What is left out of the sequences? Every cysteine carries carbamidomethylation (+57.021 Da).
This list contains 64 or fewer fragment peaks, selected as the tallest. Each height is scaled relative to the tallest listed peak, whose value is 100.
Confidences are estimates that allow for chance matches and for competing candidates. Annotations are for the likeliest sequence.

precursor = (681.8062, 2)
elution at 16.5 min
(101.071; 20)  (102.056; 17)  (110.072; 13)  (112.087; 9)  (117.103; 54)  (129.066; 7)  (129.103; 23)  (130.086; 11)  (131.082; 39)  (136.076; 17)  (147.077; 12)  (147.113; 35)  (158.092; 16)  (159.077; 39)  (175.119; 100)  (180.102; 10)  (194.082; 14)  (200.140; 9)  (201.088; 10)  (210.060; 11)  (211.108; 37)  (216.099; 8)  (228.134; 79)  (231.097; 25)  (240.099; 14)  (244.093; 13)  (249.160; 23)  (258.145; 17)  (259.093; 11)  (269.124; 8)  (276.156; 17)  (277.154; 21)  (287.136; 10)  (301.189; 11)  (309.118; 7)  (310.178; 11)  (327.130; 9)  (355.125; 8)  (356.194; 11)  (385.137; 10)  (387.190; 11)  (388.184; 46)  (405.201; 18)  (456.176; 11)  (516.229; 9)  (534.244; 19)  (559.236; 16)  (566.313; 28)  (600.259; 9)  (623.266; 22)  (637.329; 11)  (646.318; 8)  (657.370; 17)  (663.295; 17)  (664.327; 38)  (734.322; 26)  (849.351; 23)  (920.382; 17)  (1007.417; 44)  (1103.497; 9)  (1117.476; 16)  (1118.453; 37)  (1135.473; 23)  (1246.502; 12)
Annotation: 101.07: immonium Q, 102.06: immonium E, 129.10: y1-H2O, 130.09: y1-NH3, 131.08: int SA-CO, 147.11: y1, 159.08: int SA, 200.14: a2, 201.09: int AE, 211.11: b2-NH3, 216.10: int QS, 228.13: b2, 231.10: int EE-CO, 258.15: y2-H2O, 259.09: int EE, 269.12: int QSA-H2O, 276.16: y2, 287.14: int QSA, 356.19: b3, 387.19: y3-H2O, 405.20: y3, 516.23: y4-H2O, 534.24: y4, 559.24: y10-H2O 2+, 623.27: y11-H2O 2+, 663.30: y5, 734.32: y6, 849.35: y7, 920.38: y8, 1007.42: y9, 1117.48: y10-H2O, 1118.45: y10-NH3, 1135.47: y10, 1246.50: y11-NH3
Match: VQQSADAEEEEK
Estimated confidence: 0.99
Close rivals: none close
Modified residues: none; Calculated monoisotopic mass: 1361.5947 Da; Precursor mass error: +2.3 ppm; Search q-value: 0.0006; Measured neutral mass: 1361.598 Da; Order not fixed by the main ion series: V1-Q2

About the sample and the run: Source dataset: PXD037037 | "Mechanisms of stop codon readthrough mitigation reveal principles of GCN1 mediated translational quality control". The study covers Caenorhabditis elegans and Homo sapiens. Proteolysis: trypsin. These are HCD spectra acquired on Q Exactive HF.